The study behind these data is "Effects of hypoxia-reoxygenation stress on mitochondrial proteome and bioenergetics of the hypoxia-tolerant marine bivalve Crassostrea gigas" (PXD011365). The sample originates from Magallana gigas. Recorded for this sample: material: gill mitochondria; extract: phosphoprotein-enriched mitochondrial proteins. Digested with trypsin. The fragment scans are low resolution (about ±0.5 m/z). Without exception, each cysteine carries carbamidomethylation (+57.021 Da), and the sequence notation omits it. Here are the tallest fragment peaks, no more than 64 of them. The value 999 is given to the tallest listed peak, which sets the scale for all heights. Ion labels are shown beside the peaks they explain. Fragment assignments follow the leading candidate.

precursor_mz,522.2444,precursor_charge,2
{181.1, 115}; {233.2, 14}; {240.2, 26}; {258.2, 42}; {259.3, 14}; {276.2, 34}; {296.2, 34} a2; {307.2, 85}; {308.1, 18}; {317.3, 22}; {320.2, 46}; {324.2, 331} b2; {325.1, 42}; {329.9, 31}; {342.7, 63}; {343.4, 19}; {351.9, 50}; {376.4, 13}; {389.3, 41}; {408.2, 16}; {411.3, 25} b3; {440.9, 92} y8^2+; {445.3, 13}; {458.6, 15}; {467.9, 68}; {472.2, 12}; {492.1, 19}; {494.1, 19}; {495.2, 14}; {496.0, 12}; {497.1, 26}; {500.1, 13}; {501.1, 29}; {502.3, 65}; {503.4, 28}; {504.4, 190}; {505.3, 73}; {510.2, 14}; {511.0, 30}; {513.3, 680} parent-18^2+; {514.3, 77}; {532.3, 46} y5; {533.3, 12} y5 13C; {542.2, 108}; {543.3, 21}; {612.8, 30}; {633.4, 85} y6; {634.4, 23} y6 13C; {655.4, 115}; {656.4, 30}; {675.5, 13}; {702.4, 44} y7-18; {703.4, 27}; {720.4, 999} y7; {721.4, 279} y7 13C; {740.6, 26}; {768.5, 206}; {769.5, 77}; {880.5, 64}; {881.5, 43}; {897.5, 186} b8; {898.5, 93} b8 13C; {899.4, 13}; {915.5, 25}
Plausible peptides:
1. YCSTSQGLK, probability 0.99
Modified residues: only the fixed ones | Formula: C43H70N12O16S | Calculated mass: 1042.4753 Da | Precursor error: -1.1 ppm | Matched intensity: 57% | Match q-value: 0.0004 | Observed mass: 1042.474 Da